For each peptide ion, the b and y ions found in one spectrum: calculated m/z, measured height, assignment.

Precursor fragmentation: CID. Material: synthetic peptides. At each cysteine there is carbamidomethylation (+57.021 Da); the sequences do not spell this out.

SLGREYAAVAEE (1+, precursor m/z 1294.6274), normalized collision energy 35
414.246	4	b4+
447.209	1	y4+
518.246	1	y5+
543.289	5	b5+
589.283	1	y6+
706.352	3	b6+
752.346	1	y7+
777.389	7	b7+
848.426	10	b8+
881.389	1	y8+
947.495	12	b9+
1018.532	18	b10+
1037.490	4	y9+
1094.511	17	y10+
1147.574	100	b11+
1207.595	3	y11+

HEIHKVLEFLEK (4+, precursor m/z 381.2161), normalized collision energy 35
138.581	1	y2++
147.113	17	y1+
173.089	1	b4+++
259.130	15	b4++
267.109	14	b2+
268.658	27	y4++
276.155	36	y2+
333.179	1	y5++
335.871	4	y8+++
372.711	30	b6++
380.193	1	b3+
381.557	1	y9+++
389.239	73	y3+
389.721	73	y6++
419.252	1	y10+++
459.250	13	b11+++
462.266	3	y11+++
493.775	43	b8++
503.303	13	y8++
517.252	8	b4+
536.308	62	y4+
567.309	100	b9++
571.832	2	y9++
623.851	28	b10++
628.374	1	y10++
645.347	1	b5+
665.350	4	y5+
688.372	1	b11++
744.415	1	b6+
778.435	1	y6+
857.499	1	b7+
877.503	1	y7+
986.542	1	b8+
1005.598	1	y8+

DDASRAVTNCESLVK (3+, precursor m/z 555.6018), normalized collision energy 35
231.061	14	b2+
246.181	5	y2+
273.119	1	b5++
288.174	2	y5++
302.098	6	b3+
308.638	6	b6++
358.172	11	b7++
359.265	5	y3+
368.189	5	y6++
389.130	2	b4+
408.696	17	b8++
425.210	9	y7++
446.297	3	y4+
465.717	15	b9++
475.734	33	y8++
525.268	15	y9++
545.231	18	b5+
545.733	10	b10++
575.340	16	y5+
610.254	11	b11++
616.269	17	b6+
638.838	15	y11++
653.770	9	b12++
682.354	35	y12++
710.312	22	b13++
715.337	20	b7+
717.872	100	y13++
735.371	14	y6+
759.846	34	b14++
816.385	4	b8+
849.413	17	y7+
930.428	1	b9+
950.461	16	y8+
1049.530	1	y9+

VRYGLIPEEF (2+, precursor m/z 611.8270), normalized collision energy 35
256.177	1	b2+
295.129	2	y2+
295.176	2	b5++
400.245	1	b7++
419.240	1	b3+
424.171	1	y3+
464.766	1	b8++
476.262	1	b4+
521.224	86	y4+
529.287	24	b9++
562.293	1	y9++
589.346	8	b5+
634.308	4	y5+
702.430	100	b6+
747.392	1	y6+
799.482	1	b7+
804.414	1	y7+
928.525	5	b8+
967.477	2	y8+
1057.568	5	b9+
1123.578	1	y9+

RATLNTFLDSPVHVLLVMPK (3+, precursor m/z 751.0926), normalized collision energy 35
228.146	1	b2+
244.166	14	y2+
294.183	1	y5++
329.188	1	b6++
329.193	1	b3+
350.725	1	y6++
375.206	15	y3+
400.259	1	y7++
402.722	1	b7++
442.277	2	b4+
459.264	2	b8++
468.789	21	y8++
474.274	4	y4+
516.777	1	b9++
518.323	2	y9++
556.320	5	b5+
560.293	4	b10++
566.849	15	y10++
587.359	10	y5+
608.820	2	b11++
610.365	91	y11++
657.368	10	b6+
658.354	7	b12++
667.879	5	y12++
700.443	22	y6+
724.421	7	y13++
726.883	33	b13++
776.418	36	b14++
797.955	1	y14++
799.511	17	y7+
804.436	15	b7+
832.960	55	b15++
848.479	2	y15++
889.502	77	b16++
905.500	2	y16++
917.520	8	b8+
936.570	18	y8+
939.036	100	b17++
962.042	1	y17++
1004.556	45	b18++
1012.566	1	y18++
1032.547	72	b9+
1035.638	7	y9+
1048.085	1	y19++
1053.082	1	b19++
1119.579	15	b10+
1132.691	13	y10+
1216.632	1	b11+
1219.723	3	y11+
1315.700	10	b12+
1334.750	7	y12+
1447.834	2	y13+
1452.759	1	b13+
1551.828	1	b14+

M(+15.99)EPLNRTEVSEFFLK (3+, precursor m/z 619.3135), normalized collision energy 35
204.136	1	y3++
260.197	2	y2+
277.085	6	b2+
342.192	1	y5++
374.138	1	b3+
379.187	1	b6++
385.708	1	y6++
407.265	1	y3+
429.711	1	b7++
435.242	1	y7++
487.222	1	b4+
494.232	3	b8++
550.287	1	y9++
554.334	3	y4+
587.282	4	b10++
601.265	11	b5+
628.338	1	y10++
651.803	1	b11++
683.376	1	y5+
685.359	4	y11++
725.338	1	b12++
741.901	2	y12++
757.366	1	b6+
770.408	5	y6+
790.428	100	y13++
798.872	1	b13++
854.949	2	y14++
855.414	2	b14++
858.414	1	b7+
869.477	3	y7+
987.456	6	b8+
998.519	1	y8+
1099.567	1	y9+
1173.557	1	b10+
1302.599	1	b11+
1449.668	1	b12+

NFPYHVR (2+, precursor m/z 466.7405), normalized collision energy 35
175.119	5	y1+
262.119	18	b2+
274.187	3	y2+
287.658	1	y4++
330.150	1	b5++
336.185	36	y5++
359.171	2	b3+
409.719	9	y6++
411.246	4	y3+
522.235	1	b4+
574.310	3	y4+
659.294	1	b5+
671.362	100	y5+
758.362	1	b6+
818.431	1	y6+

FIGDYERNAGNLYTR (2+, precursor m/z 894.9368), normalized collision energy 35
261.160	1	b2+
276.167	1	y2+
318.181	1	b3+
433.208	1	b4+
439.230	3	y3+
441.211	1	b7++
454.733	1	y8++
532.783	19	y9++
533.751	2	b9++
552.314	3	y4+
562.262	1	b10++
596.271	1	b5+
597.305	1	y10++
619.283	1	b11++
666.357	2	y5+
675.826	2	b12++
678.836	100	y11++
723.378	8	y6+
725.314	1	b6+
736.350	4	y12++
757.357	1	b13++
764.861	4	y13++
794.416	7	y7+
807.881	1	b14++
821.403	3	y14++
881.415	4	b7+
908.458	9	y8+
995.458	3	b8+
1064.560	2	y9+
1066.495	3	b9+
1123.517	2	b10+
1193.602	1	y10+
1237.560	5	b11+
1350.644	5	b12+
1356.666	1	y11+
1513.707	4	b13+
1528.714	1	y13+
1614.755	3	b14+
1641.798	1	y14+

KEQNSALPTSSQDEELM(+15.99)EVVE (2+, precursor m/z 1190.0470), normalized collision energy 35
386.203	1	b3+
475.240	2	y4+
500.246	2	b4+
572.286	1	b11++
587.278	3	b5+
622.275	3	y5+
636.315	1	b12++
658.315	11	b6+
735.359	5	y6+
758.350	1	b14++
771.400	97	b7+
864.402	1	y7+
868.452	3	b8+
879.413	2	b16++
952.931	4	b17++
969.500	15	b9+
993.445	5	y8+
1017.452	15	b18++
1056.532	9	b10+
1066.986	46	b19++
1108.471	8	y9+
1116.521	70	b20++
1143.564	6	b11+
1236.530	2	y10+
1271.623	7	b12+
1323.562	6	y11+
1386.650	8	b13+
1410.594	4	y12+
1511.642	1	y13+
1515.692	7	b14+
1608.695	100	y14+
1644.735	8	b15+
1721.779	9	y15+
1757.819	7	b16+
1792.816	2	y16+
1879.848	2	y17+
1904.854	5	b17+
1993.891	1	y18+

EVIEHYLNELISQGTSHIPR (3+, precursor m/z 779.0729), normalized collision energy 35
229.118	1	b2+
261.661	3	y4++
272.172	31	y2+
305.177	1	y5++
342.202	2	b3+
355.701	3	y6++
384.212	5	y7++
385.256	16	y3+
386.187	3	b6++
448.241	2	y8++
471.245	3	b4+
491.757	14	y9++
522.315	21	y4+
548.299	12	y10++
564.272	11	b9++
604.841	9	y11++
608.304	10	b5+
609.347	20	y5+
620.814	12	b10++
669.362	11	y12++
677.356	3	b11++
710.394	15	y6+
720.872	3	b12++
726.384	12	y13++
767.416	100	y7+
771.367	8	b6+
782.926	1	y14++
784.901	1	b13++
813.412	5	b14++
863.936	2	b15++
864.457	42	y15++
884.451	9	b7+
895.474	22	y8+
907.452	2	b16++
932.987	51	y16++
975.981	31	b17++
982.506	63	y9+
997.508	33	y17++
998.494	17	b8+
1032.523	59	b18++
1054.050	23	y18++
1095.591	14	y10+
1103.584	1	y19++
1127.537	17	b9+
1208.675	3	y11+
1240.621	17	b10+
1337.717	4	y12+
1353.705	10	b11+
1440.737	2	b12+
1451.760	1	y13+
1564.844	1	y14+
1568.796	1	b13+
1625.817	1	b14+
1726.865	1	b15+
1727.907	1	y15+
1813.897	1	b16+

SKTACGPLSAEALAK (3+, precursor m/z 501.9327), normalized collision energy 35
147.113	1	y1+
159.095	2	b3++
166.121	1	y3++
216.134	15	b2+
218.150	8	y2+
266.160	1	y5++
274.628	2	b5++
301.679	3	y6++
303.139	4	b6++
317.182	1	b3+
331.234	5	y3+
345.195	27	y7++
351.666	9	b7++
388.219	6	b4+
401.737	2	y8++
402.271	12	y4+
408.208	47	b8++
450.263	25	y9++
451.724	33	b9++
478.774	34	y10++
487.242	11	b10++
531.314	39	y5+
548.250	22	b5+
551.763	4	b11++
558.790	14	y11++
587.282	8	b12++
594.308	3	y12++
602.351	55	y6+
605.271	17	b6+
643.824	9	b13++
644.832	24	y13++
679.343	9	b14++
689.383	100	y7+
702.324	2	b7+
708.879	2	y14++
802.467	10	y8+
815.408	19	b8+
899.520	3	y9+
902.440	2	b9+
956.541	2	y10+
973.477	1	b10+
1102.520	1	b11+
1116.572	1	y11+
1173.557	1	b12+
1187.609	1	y12+

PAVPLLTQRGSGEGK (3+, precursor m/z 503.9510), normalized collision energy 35
147.113	1	y1+
167.092	1	y3++
169.097	36	b2+
204.134	10	y2+
239.119	1	y5++
267.630	1	y6++
268.166	37	b3+
333.177	1	y3+
365.218	1	b4+
390.198	1	y4+
409.709	1	y8++
460.233	4	y9++
477.230	2	y5+
478.302	2	b5+
488.801	3	b9++
516.775	6	y10++
517.311	6	b10++
534.252	2	y6+
560.827	1	b11++
573.317	8	y11++
589.338	1	b12++
591.386	3	b6+
653.859	22	b13++
671.378	100	y13++
682.370	4	b14++
690.353	3	y7+
692.434	1	b7+
706.896	61	y14++
818.411	1	y8+
820.493	1	b8+
919.459	2	y9+
976.594	1	b9+
1032.543	1	y10+
1033.615	1	b10+
1120.647	1	b11+
1145.627	1	y11+
1242.680	1	y12+